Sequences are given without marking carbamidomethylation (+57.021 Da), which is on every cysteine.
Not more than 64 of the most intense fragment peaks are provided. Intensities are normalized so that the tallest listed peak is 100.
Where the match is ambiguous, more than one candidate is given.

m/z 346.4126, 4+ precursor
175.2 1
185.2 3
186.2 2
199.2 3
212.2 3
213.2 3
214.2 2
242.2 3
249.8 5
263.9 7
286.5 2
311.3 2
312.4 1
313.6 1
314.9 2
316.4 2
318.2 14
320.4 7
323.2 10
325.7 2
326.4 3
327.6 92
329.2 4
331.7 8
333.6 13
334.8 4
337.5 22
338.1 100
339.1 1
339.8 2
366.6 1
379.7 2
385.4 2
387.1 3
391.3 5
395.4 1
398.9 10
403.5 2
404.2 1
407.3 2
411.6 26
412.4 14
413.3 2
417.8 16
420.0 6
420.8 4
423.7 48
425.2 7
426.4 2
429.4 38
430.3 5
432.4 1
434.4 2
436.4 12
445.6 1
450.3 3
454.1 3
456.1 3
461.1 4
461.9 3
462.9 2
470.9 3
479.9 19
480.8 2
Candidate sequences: {"NPNVTCHFEHK": "90%"}
Elemental formula: C59H87N19O18S | Monoisotopic mass: 1381.6197 Da | Matched intensity: 20% | Backbone bonds with an ion: 4 of 10 | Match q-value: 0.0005 | Precursor neutral mass: 1381.621 Da
Marked peaks:
175.2 1 unknown
185.2 3 unknown
186.2 2 unknown
199.2 3 unknown
212.2 3 b2
213.2 3 unknown
214.2 2 unknown
242.2 3 unknown
249.8 5 unknown
263.9 7 unknown
286.5 2 unknown
311.3 2 unknown
312.4 1 unknown
313.6 1 unknown
314.9 2 unknown
316.4 2 unknown
318.2 14 unknown
320.4 7 unknown
323.2 10 unknown
325.7 2 unknown
326.4 3 unknown
327.6 92 unknown
329.2 4 unknown
331.7 8 unknown
333.6 13 unknown
334.8 4 unknown
337.5 22 unknown
338.1 100 unknown
339.1 1 unknown
339.8 2 unknown
366.6 1 unknown
379.7 2 unknown
385.4 2 unknown
387.1 3 unknown
391.3 5 unknown
395.4 1 unknown
398.9 10 unknown
403.5 2 unknown
404.2 1 unknown
407.3 2 unknown
411.6 26 unknown
412.4 14 unknown
413.3 2 unknown
417.8 16 unknown
420.0 6 unknown
420.8 4 unknown
423.7 48 y10³⁺
425.2 7 b4
426.4 2 b4 iso1
429.4 38 y6²⁺
430.3 5 unknown
432.4 1 unknown
434.4 2 unknown
436.4 12 unknown
445.6 1 unknown
450.3 3 unknown
454.1 3 unknown
456.1 3 unknown
461.1 4 unknown
461.9 3 unknown
462.9 2 unknown
470.9 3 unknown
479.9 19 y7²⁺
480.8 2 unknown

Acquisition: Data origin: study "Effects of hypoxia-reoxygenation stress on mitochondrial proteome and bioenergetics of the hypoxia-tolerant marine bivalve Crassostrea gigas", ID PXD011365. The material is from Magallana gigas. Cleaved with trypsin. Fragment m/z values are accurate only to about 0.5.